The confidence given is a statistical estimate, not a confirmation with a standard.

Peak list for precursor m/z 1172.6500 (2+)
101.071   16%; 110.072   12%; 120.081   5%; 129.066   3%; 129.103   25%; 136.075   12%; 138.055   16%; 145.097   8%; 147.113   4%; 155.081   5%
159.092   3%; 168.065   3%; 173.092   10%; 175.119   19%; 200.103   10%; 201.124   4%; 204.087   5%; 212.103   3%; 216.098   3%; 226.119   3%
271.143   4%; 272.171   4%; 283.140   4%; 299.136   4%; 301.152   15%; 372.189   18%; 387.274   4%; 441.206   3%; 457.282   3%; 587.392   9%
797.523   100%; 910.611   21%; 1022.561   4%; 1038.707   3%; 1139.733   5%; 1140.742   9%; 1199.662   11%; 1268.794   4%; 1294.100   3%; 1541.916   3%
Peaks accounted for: 175.119 [y1+ +R] | 387.274 [y3+ +VL] | 587.392 [y5+ +SL] | 797.523 [y7+ +PI] | 910.611 [y8+ +I] | 1038.707 [y9+ +K] | 1139.733 [y10+ +T] | 1268.794 [y11+ +E] | 173.092 [b2+ +TA] | 301.152 [b3+ +Q] | 372.189 [b4+ +A] | 155.081 [b2-H2O+] | 283.140 [b3-H2O+] | 145.097 [a2+] | 200.103 [int AQ] | 201.124 [int LS] | 216.098 [int SQ] | 271.143 [int AQA] | 101.071 [immonium Q] | 1140.742 [y10+ isotope]
Interpretation: TAQALSSGSGSQETKIPISLVLR selected as M+1
Conf.: very likely
Mods: none
Monoisotopic mass: 2342.2805 Da
Source protein: Serine/threonine-protein kinase OSR1 (OXSR1, O95747)
Residues: 417-439
Order not shown by the fragments: T1-A2, L5-Q12, P17-I18, S19-L20, V21-L22

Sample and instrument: Species of origin: Homo sapiens. Experimental condition: material: primary fibroblasts; treatment: interleukin 1-beta; extract: cytoplasmic fraction; method: Q Exactive, data-dependent, label-free. Cleaved with trypsin. Fragmentation by HCD.